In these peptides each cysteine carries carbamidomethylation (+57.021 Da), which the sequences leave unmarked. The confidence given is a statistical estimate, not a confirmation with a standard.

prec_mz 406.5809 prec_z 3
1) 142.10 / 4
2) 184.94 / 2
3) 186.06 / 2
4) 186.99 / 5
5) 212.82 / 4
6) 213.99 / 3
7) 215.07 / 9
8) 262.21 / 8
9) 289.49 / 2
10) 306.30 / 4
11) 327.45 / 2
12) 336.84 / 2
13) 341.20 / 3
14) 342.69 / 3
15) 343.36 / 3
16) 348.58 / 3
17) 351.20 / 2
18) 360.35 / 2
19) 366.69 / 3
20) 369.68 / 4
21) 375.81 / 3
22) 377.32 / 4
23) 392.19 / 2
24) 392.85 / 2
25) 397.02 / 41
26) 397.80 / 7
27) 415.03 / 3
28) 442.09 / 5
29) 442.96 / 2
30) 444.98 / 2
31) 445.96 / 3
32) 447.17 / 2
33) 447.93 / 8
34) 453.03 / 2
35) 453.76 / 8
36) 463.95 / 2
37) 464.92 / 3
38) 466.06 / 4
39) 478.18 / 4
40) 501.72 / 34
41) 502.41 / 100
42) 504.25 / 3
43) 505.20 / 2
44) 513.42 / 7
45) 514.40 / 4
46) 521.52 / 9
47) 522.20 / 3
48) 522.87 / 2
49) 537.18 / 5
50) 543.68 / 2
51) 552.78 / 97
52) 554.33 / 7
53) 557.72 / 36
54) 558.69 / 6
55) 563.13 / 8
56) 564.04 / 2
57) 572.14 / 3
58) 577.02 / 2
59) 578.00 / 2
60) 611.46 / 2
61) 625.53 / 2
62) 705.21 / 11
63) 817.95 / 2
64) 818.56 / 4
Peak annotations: y5 at 537.18, y7 at 705.21, y10^2 at 502.41, y11^2 at 552.78, b2 at 215.07
Plausible peptides:
#1 ITGKLPAGVYAK	very likely
PTMs: none
Elemental formula: C57H96N14O15
Theoretical neutral mass: 1216.7180 Da
Precursor error: +2.4 ppm
Intensity explained: 42%
Backbone bonds with an ion: 4 of 11
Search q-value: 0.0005
Precursor neutral mass: 1216.721 Da

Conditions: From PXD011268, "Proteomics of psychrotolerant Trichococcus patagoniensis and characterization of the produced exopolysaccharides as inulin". Species: Trichococcus patagoniensis. Conditions of this sample: strain: DSM 18806T; material: cells; treatment: growth at 30 °C; extract: French press lysate, in-gel tryptic digest; fraction: gel slice b. Digestion: trypsin. Spectra from LTQ Orbitrap, fragmentation method CID. Fragments were measured at unit resolution, so match them within 0.5 m/z.